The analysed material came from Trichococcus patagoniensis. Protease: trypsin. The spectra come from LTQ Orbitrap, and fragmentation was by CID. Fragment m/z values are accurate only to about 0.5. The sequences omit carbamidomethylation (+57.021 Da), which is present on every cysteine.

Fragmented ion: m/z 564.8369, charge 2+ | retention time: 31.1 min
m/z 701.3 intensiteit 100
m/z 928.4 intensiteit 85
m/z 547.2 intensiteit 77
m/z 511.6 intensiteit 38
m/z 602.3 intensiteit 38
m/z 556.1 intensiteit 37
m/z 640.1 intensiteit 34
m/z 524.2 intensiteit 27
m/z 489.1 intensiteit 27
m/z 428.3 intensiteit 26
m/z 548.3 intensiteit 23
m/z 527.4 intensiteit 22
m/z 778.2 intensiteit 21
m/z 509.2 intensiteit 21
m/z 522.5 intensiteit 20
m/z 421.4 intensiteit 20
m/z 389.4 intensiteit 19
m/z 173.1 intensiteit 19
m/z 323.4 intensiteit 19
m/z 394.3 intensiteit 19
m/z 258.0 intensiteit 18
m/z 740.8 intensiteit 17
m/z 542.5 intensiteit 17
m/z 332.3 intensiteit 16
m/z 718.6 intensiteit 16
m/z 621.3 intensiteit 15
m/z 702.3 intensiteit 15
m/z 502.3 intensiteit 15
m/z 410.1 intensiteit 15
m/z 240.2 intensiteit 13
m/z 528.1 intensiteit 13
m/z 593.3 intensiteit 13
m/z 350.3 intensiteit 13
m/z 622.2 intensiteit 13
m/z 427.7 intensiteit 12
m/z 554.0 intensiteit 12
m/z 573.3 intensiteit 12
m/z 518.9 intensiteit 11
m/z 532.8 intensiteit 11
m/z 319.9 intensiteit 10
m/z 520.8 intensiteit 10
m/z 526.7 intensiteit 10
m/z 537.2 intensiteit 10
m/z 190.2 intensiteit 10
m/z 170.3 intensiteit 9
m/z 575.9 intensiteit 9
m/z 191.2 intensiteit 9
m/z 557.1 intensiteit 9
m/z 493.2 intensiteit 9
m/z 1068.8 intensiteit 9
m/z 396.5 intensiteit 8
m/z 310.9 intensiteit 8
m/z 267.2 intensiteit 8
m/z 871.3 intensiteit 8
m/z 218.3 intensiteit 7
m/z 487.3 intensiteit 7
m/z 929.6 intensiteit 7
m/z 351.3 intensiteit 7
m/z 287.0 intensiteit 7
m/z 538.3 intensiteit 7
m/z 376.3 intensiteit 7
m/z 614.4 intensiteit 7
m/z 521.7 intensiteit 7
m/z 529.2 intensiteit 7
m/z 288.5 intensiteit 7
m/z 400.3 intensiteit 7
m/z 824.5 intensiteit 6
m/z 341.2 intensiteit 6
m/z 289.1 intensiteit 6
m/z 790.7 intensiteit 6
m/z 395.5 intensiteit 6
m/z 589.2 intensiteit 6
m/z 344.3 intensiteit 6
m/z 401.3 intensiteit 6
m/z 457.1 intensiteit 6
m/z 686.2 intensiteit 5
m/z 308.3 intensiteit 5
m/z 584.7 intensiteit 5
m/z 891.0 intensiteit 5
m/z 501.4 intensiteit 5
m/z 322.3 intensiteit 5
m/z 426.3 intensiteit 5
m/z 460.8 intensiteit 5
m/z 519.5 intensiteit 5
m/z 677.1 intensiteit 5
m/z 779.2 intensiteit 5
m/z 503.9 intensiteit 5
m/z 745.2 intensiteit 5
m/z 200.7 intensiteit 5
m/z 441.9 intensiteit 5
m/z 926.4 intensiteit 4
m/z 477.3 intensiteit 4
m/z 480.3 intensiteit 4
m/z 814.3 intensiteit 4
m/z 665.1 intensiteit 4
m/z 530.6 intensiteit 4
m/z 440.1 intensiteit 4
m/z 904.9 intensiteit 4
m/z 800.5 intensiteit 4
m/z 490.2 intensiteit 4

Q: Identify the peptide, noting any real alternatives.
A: SIGGIVLPSSAK
Chance of being right: 0.99

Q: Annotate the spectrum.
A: y5 489.1, y6 602.3, y7 701.3, y8 814.3, y9 871.3, y10 928.4, b3 258.0, b5 428.3, b6 527.4, b7 640.1, b9 824.5, b3-H2O 240.2, b5-H2O 410.1, b6-H2O 509.2, a2 173.1, prec-H2O++ 556.1, y5 isotope 490.2, y7 isotope 702.3, y10 isotope 929.6